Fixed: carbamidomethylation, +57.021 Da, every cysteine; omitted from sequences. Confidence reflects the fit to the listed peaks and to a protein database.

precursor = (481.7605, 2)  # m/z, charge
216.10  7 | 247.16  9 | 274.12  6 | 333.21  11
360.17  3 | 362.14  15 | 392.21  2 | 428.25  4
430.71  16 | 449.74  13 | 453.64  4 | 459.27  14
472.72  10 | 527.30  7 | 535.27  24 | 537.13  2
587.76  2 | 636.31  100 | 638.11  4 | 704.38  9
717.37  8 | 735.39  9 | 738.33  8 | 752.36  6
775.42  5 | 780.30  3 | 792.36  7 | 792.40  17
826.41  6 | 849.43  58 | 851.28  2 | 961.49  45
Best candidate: LGGVTSAMAR
P(correct): 99%
Alternative assignments: none found
Mods: none; Calculated monoisotopic mass: 961.5015 Da; Bond coverage: 6 of 9; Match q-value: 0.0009; Species: Chlamydomonas reinhardtii; Precursor neutral mass: 961.506 Da; Order not fixed by the main ion series: S6-M8, A9-R10
What each peak is: 274.12 is int AMA; 360.17 is y3-NH3; 428.25 is b5; 535.27 is y5; 636.31 is y6; 717.37 is b8; 735.39 is y7; 792.40 is y8; 849.43 is y9

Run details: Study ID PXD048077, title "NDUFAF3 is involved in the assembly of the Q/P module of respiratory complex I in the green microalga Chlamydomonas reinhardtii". The sample comes from Chlamydomonas reinhardtii. The study asks how mitochondrial complex I, including the ferredoxin bridge and carbonic anhydrase domain, is assembled in Chlamydomonas reinhardtii, focusing on the assembly factor NDUFAF3. Mitochondria from a strain with C-terminally 3xFLAG-tagged NDUFAF3 were used for anti-FLAG immunoprecipitations, compared with wild-type mitochondria. Protein G immunoprecipitations with or without TYKY antibodies were also run, and interacting proteins were identified by mass spectrometry. Sample conditions: material: purified mitochondria; extract: immunoprecipitation eluate. The protease used was trypsin. Measurements were performed with Q Exactive as the instrument.